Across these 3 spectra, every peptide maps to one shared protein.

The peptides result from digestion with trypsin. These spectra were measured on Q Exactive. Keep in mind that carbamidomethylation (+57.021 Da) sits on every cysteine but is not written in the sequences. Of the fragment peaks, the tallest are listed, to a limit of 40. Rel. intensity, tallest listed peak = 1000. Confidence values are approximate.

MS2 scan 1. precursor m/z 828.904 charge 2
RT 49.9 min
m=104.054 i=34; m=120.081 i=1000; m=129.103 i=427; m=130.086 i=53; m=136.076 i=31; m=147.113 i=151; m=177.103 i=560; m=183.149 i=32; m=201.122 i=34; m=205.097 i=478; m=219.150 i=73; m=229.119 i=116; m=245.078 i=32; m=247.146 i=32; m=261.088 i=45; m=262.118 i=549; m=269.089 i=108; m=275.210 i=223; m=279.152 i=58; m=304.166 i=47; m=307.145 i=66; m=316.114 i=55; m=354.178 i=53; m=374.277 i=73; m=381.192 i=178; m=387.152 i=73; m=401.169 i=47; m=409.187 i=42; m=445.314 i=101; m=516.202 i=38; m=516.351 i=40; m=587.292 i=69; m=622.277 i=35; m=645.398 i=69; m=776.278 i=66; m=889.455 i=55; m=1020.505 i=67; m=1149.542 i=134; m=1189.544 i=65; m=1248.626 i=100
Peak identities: 147.113 is y1 +K, 275.210 is y2 +K, 374.277 is y3 +V, 445.314 is y4 +A, 516.351 is y5 +A, 645.398 is y6 +E, 889.455 is y8 +ED, 1020.505 is y9 +M, 1149.542 is y10 +E, 1248.626 is y11 +V, 205.097 is b2 +GF, 262.118 is b3 +G, 409.187 is b4 +F, 129.103 is y1-H2O, 130.086 is y1-NH3, 177.103 is a2, 381.192 is a4, 201.122 is int(VE-CO), 219.150 is int(FV-CO), 229.119 is int(VE), 245.078 is int(ED), 247.146 is int(FV), 261.088 is int(EM), 304.166 is int(GFV), 316.114 is int(DEA), 387.152 is int(DEAA), 104.054 is imm M, 120.081 is imm F
Likeliest peptide: GFGFVEMEDEAAVKK
Estimated probability: 99%

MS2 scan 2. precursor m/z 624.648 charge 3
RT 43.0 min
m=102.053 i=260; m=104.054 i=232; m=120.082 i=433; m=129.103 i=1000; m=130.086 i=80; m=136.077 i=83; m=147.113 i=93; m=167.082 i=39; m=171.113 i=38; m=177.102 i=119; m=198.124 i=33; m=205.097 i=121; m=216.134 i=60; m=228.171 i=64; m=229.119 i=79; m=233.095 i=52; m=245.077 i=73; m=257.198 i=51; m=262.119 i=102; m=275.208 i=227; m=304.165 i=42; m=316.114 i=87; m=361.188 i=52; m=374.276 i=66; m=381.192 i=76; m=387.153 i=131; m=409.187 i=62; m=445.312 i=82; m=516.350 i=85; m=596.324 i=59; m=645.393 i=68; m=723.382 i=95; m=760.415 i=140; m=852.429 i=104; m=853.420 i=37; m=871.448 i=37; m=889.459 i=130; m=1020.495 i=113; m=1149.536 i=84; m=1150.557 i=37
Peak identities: 147.113 is y1 +K, 275.208 is y2 +K, 374.276 is y3 +V, 445.312 is y4 +A, 516.350 is y5 +A, 645.393 is y6 +E, 760.415 is y7 +D, 889.459 is y8 +E, 1020.495 is y9 +M, 1149.536 is y10 +E, 216.134 is b2 +SK, 723.382 is b7, 852.429 is b8 +E, 129.103 is y1-H2O, 130.086 is y1-NH3, 257.198 is y2-H2O, 871.448 is y8-H2O, 198.124 is b2-H2O, 171.113 is int(AV), 177.102 is int(GF-CO), 205.097 is int(GF), 228.171 is int(VK), 229.119 is int(VE), 245.077 is int(ED), 262.119 is int(GFG), 304.165 is int(GFV), 316.114 is int(DEA), 387.153 is int(DEAA), 409.187 is int(GFGF), 104.054 is imm M, 120.082 is imm F
Likeliest peptide: SKGFGFVEMEDEAAVKK
Estimated probability: 99%

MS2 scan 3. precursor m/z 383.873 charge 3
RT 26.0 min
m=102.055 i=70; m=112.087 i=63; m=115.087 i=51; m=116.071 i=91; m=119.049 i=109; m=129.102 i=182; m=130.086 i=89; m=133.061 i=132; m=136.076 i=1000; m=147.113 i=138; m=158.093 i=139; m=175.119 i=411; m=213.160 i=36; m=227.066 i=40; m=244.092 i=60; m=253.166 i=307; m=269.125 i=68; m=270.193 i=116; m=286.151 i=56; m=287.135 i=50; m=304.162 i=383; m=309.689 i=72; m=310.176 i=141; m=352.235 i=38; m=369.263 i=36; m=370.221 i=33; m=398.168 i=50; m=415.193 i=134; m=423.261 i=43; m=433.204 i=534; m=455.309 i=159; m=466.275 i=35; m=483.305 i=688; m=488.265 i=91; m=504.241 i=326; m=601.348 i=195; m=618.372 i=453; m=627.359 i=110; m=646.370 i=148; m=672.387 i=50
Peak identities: 175.119 is y1 +R, 304.162 is y2 +E, 433.204 is y3 +E, 504.241 is y4 +A, 270.193 is b2 +IR, 369.263 is b3 +V, 483.305 is b4 +N, 646.370 is b5 +Y, 158.093 is y1-NH3, 286.151 is y2-H2O, 287.135 is y2-NH3, 415.193 is y3-H2O, 253.166 is b2-NH3, 352.235 is b3-NH3, 466.275 is b4-NH3, 455.309 is a4, 618.372 is a5, 370.221 is int(RVN), 102.055 is imm E, 112.087 is imm R-NH3, 136.076 is imm Y
Likeliest peptide: IRVNYAEER
Estimated probability: 99%

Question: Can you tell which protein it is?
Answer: RNA-binding protein (rbpD, A0A0B7GZV0, Treponema phagedenis).

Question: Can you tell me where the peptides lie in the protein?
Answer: SKGFGFVEMEDEAAVKK (43-59), GFGFVEMEDEAAVKK (45-59), IRVNYAEER (74-82).

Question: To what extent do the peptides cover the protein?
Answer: That is 26 of 88 residues, so 30%.